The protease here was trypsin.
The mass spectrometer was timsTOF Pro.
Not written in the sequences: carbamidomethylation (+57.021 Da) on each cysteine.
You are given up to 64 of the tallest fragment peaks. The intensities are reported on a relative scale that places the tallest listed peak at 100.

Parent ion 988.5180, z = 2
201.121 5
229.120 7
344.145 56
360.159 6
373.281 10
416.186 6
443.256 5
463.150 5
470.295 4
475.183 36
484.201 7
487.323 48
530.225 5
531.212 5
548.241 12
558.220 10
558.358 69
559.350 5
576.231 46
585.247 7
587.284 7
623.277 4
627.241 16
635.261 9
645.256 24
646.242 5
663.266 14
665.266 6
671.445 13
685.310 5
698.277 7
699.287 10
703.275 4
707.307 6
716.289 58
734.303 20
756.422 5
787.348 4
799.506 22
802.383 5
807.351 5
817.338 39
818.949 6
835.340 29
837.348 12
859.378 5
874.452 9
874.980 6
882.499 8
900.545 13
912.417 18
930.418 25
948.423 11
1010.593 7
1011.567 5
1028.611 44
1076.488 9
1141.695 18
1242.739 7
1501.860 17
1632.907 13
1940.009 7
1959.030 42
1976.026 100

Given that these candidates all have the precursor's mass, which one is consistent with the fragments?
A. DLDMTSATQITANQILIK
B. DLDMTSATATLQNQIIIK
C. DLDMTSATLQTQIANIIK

C, DLDMTSATLQTQIANIIK. Matched b and y ion counts: 16 for A, 13 for B and 21 for C.

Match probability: 0.99
Fragment matches:
precursor: 1976.03
y5: 558.36
b7-H2O: 716.29
b3: 344.15
y4: 487.32
b5: 576.23
y9: 1028.61
b8-H2O: 817.34
b4: 475.18
b8: 835.34
b9-H2O: 930.42
b6-H2O: 645.26
y7: 799.51
b7: 734.30
y10: 1141.70
y14: 1501.86
b6: 663.27
y15: 1632.91
y8: 900.55
y6: 671.45
a5: 548.24
b9: 948.42
y3: 373.28
b5-H2O: 558.22
y16²⁺: 874.45
b10: 1076.49
y11: 1242.74
b2: 229.12
y9-H2O: 1010.59
int LDM: 360.16
a8: 807.35
y9-NH3: 1011.57
a2: 201.12
y4-NH3: 470.30